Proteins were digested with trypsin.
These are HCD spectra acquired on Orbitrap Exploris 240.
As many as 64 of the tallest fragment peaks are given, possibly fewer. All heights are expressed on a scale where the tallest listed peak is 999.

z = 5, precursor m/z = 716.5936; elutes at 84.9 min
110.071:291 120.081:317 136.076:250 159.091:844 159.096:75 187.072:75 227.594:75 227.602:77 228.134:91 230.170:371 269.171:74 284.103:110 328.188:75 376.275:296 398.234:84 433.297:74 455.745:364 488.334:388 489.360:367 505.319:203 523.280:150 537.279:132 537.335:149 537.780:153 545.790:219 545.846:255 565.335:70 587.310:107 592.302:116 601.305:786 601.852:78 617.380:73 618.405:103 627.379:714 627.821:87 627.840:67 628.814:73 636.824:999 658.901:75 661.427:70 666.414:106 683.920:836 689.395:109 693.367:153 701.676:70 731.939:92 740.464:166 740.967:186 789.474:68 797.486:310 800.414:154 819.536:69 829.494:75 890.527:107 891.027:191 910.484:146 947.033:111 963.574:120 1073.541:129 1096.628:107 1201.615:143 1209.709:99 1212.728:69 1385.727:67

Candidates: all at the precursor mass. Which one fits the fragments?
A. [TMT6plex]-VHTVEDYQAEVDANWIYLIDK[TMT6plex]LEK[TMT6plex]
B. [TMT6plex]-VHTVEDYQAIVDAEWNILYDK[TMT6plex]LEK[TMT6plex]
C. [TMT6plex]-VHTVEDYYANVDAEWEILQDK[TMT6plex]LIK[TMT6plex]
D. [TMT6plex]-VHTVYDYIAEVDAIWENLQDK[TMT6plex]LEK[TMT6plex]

Result: B, [TMT6plex]-VHTVEDYQAIVDAEWNILYDK[TMT6plex]LEK[TMT6plex]. Tally of matched b and y ions: 15 for A, 22 for B, 8 for C and 7 for D.

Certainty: confident, 99%
Peak identities: 110.071 (imm(H)) | 136.076 (imm(Y)) | 159.091 (imm(W)) | 187.072 (int. DA) | 228.134 (int. NI) | 230.170 (whole tag) | 328.188 (int. IVD) | 376.275 (y1) | 398.234 (b5²⁺) | 455.745 (b6²⁺) | 488.334 (y4²⁺) | 505.319 (y2) | 537.279 (b7²⁺) | 537.335 (y5-NH3²⁺) | 537.780 (b7²⁺ iso1) | 545.846 (y5²⁺) | 592.302 (b8-H2O²⁺) | 601.305 (b8²⁺) | 618.405 (y3) | 627.379 (y6²⁺) | 627.821 (b9-H2O²⁺) | 636.824 (b9²⁺) | 666.414 (b4) | 683.920 (y7²⁺) | 693.367 (b10²⁺) | 740.464 (y8²⁺) | 740.967 (y8²⁺ iso1) | 797.486 (y9²⁺) | 800.414 (b12²⁺) | 890.527 (y10²⁺) | 891.027 (y10²⁺ iso1) | 910.484 (b6) | 1073.541 (b7) | 1201.615 (b8) | 1385.727 (b10)